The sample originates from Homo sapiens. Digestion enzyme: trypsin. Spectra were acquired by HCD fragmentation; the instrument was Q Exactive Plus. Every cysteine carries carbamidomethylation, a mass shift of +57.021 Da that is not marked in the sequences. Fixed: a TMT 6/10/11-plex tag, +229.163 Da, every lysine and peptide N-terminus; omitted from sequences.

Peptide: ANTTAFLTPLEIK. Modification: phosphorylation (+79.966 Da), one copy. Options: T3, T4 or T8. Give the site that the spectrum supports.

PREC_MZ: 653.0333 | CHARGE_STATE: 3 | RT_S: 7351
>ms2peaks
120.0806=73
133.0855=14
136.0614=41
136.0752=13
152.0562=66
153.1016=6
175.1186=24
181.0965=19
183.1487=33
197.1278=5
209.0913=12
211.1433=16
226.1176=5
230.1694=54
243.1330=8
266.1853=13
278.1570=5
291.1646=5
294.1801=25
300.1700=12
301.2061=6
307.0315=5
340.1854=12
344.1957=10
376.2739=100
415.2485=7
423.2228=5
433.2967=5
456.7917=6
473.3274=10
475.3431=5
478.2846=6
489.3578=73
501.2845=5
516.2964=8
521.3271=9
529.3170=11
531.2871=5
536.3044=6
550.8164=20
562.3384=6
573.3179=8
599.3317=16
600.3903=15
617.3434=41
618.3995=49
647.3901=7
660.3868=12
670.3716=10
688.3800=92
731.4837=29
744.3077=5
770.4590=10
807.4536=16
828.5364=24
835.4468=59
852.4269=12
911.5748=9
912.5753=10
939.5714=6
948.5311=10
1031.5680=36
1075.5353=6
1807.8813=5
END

The modification sits at T8, so the peptide is ANTTAFLT[Phospho]PLEIK. Placement on T8 fits b4 at 617.3434, b5 at 688.3800 and b6 at 835.4468; placement on T4 does not. Judged by b4 at 617.3434, b5 at 688.3800 and b6 at 835.4468, the fit is to T8 and not to T3.

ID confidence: 0.99
Marked peaks: 120.08 immonium F | 183.15 PL-CO internal | 211.14 PL internal | 230.17 tag ion | 243.13 LE internal | 301.21 b1 | 340.19 PLE internal | 376.27 y1 | 415.25 b2 | 489.36 y2 | 516.30 b3 | 599.33 b4-H2O | 600.39 y3-H2O | 617.34 b4 | 618.40 y3 | 660.39 a5 | 670.37 b5-H2O | 688.38 b5 | 731.48 y4 | 807.45 a6 | 828.54 y5 | 835.45 b6 | 911.57 y6-H3PO4 | 912.58 y6-H3PO4 isotope | 948.53 b7 | 1031.57 b8-H3PO4